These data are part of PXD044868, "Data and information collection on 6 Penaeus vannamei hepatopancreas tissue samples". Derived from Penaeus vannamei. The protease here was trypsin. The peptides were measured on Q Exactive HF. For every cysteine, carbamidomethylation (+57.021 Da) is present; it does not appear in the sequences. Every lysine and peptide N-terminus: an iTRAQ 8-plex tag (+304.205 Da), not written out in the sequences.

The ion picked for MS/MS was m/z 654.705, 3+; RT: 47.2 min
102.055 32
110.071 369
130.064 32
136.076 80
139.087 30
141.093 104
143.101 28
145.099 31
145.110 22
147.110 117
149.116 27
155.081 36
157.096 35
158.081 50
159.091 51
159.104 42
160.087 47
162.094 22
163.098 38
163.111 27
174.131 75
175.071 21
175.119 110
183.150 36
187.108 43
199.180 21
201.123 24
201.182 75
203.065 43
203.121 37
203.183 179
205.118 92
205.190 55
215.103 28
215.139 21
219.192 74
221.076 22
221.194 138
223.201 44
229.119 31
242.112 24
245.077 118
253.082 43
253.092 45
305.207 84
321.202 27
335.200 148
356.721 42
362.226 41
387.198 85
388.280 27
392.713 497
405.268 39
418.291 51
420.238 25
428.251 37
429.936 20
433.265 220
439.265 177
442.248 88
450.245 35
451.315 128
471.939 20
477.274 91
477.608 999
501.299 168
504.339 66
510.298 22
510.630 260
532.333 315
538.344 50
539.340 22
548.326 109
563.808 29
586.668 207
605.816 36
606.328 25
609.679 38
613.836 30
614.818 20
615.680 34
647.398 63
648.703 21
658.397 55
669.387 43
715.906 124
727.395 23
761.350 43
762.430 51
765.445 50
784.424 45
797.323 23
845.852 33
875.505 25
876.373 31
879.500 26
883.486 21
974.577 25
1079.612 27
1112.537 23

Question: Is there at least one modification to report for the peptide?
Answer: Negative.

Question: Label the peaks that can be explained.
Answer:
205.118: y2 +SV
1079.612: y7
362.226: b1 +G
433.265: b2 +A
532.333: b3 +V
669.387: b4 +H
335.200: b4++
784.424: b5 +D
392.713: b5++
883.486: b6 +V
442.248: b6++
658.397: b7++ +K
715.906: b8++ +D
765.445: b9++ +V
879.500: b11++ +LD
187.108: y2-H2O
405.268: a2
504.339: a3
648.703: precursor-H2O+++
647.398: int. DVK
110.071: immonium H

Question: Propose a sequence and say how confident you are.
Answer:
1. GAVHDVKDVLDSV | 99%

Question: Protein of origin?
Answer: Dermcidin (DCD, P81605, Homo sapiens), residues 97 to 109.